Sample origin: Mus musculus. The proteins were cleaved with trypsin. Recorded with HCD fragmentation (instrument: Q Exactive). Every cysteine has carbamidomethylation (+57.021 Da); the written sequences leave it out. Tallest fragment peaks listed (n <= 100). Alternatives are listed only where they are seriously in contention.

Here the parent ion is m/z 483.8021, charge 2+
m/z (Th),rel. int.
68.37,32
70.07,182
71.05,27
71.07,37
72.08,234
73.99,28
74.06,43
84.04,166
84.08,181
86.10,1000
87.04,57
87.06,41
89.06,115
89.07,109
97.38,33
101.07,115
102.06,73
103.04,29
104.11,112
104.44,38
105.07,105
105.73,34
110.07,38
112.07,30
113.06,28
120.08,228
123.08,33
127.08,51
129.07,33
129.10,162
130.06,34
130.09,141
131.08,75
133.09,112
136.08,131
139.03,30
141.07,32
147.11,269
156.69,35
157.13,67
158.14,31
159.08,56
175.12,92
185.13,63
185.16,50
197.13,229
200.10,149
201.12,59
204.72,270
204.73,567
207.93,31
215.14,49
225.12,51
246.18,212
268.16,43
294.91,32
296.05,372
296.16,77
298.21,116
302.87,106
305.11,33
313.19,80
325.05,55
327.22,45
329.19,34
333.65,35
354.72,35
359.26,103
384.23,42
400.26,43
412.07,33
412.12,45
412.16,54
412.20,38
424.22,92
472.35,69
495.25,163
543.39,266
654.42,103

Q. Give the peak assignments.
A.
y1 147.11
y2 246.18
y3 359.26
y4 472.35
y5 543.39
b2 225.12
b3 296.16
b4 424.22
b5 495.25
y1-H2O 129.10
y1-NH3 130.09
y6-NH3 654.42
a1 84.04
a2 197.13
a3 268.16
ALL internal 298.21
LAQ internal 313.19
LAQA internal 384.23
immonium V 72.08
immonium K-NH3 84.08
immonium L/I 86.10
immonium Q 101.07

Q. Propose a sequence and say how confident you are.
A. [Gln->pyro-Glu]-QLAQALLVK - 0.99

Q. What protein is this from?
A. Trinucleotide repeat-containing gene 6C protein (Tnrc6c, Q3UHC0), residues 1205 to 1213.